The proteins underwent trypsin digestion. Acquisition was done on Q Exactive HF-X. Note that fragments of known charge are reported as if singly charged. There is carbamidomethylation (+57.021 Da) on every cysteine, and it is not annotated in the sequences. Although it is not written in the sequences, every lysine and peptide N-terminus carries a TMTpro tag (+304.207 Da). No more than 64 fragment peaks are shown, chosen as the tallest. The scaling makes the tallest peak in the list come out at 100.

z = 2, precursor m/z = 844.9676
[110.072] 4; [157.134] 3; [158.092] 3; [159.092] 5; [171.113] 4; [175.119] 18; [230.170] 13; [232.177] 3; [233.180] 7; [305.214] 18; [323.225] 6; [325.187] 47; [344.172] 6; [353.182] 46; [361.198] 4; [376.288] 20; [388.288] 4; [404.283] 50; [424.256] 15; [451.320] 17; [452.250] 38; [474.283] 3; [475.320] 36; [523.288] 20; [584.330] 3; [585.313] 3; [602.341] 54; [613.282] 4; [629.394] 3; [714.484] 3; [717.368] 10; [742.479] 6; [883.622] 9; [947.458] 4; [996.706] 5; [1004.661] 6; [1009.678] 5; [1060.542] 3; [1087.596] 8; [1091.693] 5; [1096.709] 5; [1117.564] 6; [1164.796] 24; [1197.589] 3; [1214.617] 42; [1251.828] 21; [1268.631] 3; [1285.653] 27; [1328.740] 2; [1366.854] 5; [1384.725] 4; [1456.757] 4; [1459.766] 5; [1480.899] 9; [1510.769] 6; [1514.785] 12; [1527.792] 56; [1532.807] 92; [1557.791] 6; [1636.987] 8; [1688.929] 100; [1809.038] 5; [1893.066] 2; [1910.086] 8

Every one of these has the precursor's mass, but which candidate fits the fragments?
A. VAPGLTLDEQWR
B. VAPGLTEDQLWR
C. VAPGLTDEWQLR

Choose B, VAPGLTEDQLWR. The b and y ions that match come to 12 for A, 16 for B and 12 for C.

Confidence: 99%
Ions assigned:
158.092	y1-NH3
159.092	immonium W
175.119	y1
305.214	cleaved tag
344.172	y2-NH3
361.198	y2
376.288	a1
404.283	b1
474.283	y3
475.320	b2
584.330	y4-H2O
585.313	y4-NH3
602.341	y4
613.282	internal-PGLTED
629.394	b4
714.484	a5
717.368	y5
742.479	b5
947.458	y7
1060.542	y8
1087.596	b8
1117.564	y9
1197.589	y10-NH3
1214.617	y10
1268.631	y11-NH3
1285.653	y11
1328.740	b10
1688.929	p